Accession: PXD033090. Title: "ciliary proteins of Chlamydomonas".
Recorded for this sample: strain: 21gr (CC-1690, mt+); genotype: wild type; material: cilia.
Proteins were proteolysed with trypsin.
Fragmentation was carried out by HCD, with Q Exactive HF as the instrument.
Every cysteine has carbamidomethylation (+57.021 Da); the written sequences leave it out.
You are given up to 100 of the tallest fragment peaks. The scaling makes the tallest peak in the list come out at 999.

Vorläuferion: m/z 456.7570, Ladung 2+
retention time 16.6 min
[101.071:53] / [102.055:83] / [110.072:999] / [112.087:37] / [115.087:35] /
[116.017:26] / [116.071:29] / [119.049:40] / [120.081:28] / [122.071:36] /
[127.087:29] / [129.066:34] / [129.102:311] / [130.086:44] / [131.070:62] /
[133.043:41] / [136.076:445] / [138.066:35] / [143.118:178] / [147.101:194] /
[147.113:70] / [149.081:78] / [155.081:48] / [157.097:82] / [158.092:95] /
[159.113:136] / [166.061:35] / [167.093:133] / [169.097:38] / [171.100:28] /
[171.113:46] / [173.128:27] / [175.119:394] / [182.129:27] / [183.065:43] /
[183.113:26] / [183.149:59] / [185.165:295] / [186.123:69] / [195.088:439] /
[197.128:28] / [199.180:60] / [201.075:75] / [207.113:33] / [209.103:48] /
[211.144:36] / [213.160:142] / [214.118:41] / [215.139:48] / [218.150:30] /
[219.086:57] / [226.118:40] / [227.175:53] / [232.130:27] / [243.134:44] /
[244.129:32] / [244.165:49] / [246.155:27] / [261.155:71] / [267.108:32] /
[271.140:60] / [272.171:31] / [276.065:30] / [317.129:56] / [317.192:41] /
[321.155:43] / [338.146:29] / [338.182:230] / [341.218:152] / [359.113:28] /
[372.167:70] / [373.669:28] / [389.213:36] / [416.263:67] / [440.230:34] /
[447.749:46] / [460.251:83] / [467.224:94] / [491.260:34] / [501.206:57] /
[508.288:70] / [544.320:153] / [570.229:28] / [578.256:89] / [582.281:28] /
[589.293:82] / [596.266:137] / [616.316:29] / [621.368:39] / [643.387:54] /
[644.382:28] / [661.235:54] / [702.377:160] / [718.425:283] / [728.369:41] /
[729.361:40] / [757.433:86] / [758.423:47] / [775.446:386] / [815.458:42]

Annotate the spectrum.
mz,ion
110.072,imm(H)
112.087,imm(R-NH3)
136.076,imm(Y)
158.092,y1-NH3
167.093,a2
175.119,y1
195.088,b2
447.749,parent-H2O(2+)
491.260,y4-NH3
508.288,y4
621.368,y5
718.425,y6
758.423,y7-NH3
775.446,y7

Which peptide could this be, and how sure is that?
{"HGPIYGLR": 0.99}